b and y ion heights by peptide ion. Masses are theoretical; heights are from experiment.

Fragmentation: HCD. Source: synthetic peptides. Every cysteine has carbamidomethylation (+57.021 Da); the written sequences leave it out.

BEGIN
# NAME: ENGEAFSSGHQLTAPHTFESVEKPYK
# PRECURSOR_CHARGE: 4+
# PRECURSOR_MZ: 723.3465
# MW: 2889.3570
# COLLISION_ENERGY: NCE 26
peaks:
1227.6256   6 (y10),
1126.5779   6 (y9),
1035.0261   6 (y18^2+),
937.9860   12 (y16^2+),
921.1121   4 (y25^3+),
883.0978   42 (y24^3+),
873.9567   11 (y15^2+),
864.0906   11 (y23^3+),
821.0764   100 (y22^3+),
817.4147   10 (y14^2+),
797.3973   57 (y21^3+),
766.8908   4 (y13^2+),
748.3746   81 (y20^3+),
731.3723   17 (y12^2+),
719.3639   43 (y19^3+),
715.3207   4 (b14^2+),
690.3532   4 (y18^3+),
671.3461   6 (y17^3+),
535.3239   10 (y4),
407.2289   19 (y3),
301.1143   4 (b3),
284.1605   3 (y7^3+),
244.0928   8 (b2),
147.1128   8 (y1)
END

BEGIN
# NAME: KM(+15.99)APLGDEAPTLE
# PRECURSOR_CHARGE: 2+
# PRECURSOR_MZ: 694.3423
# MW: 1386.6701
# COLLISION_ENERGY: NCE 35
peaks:
1127.5402   17 (b11),
929.4397   100 (b9),
858.4026   38 (b8),
729.3600   23 (b7),
614.3331   8 (b6),
564.2737   5 (b11^2+),
557.3116   15 (b5),
530.2820   5 (y5),
513.7499   5 (b10^2+),
465.2235   7 (b9^2+),
459.2449   93 (y4),
444.2275   3 (b4),
429.7049   15 (b8^2+),
365.1836   5 (b7^2+),
362.1922   9 (y3),
347.1747   22 (b3),
276.1376   6 (b2),
261.1445   86 (y2),
148.0604   45 (y1)
END

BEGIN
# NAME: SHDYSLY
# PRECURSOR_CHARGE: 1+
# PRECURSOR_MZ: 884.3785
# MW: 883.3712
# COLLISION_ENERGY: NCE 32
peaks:
703.3046   16 (b6),
590.2205   32 (b5),
503.1885   32 (b4),
340.1252   100 (b3),
295.1652   4 (y2),
225.0982   91 (b2)
END

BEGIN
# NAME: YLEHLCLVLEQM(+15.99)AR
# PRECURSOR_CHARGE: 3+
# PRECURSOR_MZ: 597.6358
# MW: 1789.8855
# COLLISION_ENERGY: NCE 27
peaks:
1141.6074   7 (b9),
1028.5233   55 (b8),
975.5292   1 (y8),
929.4550   79 (b7),
862.4451   14 (y7),
816.3709   37 (b6),
814.4184   4 (y13^2+),
763.3767   100 (y6),
757.8763   6 (y12^2+),
693.3550   1 (y11^2+),
656.3402   8 (b5),
650.2927   78 (y5),
568.2836   1 (y9^2+),
543.2562   3 (b4),
521.2501   43 (y4),
514.7653   11 (b8^2+),
465.2311   16 (b7^2+),
431.7262   3 (y7^2+),
408.6891   14 (b6^2+),
393.1915   10 (y3),
382.1920   20 (y6^2+),
325.6500   1 (y5^2+),
261.1287   3 (y4^2+),
246.1561   8 (y2),
175.1190   5 (y1)
END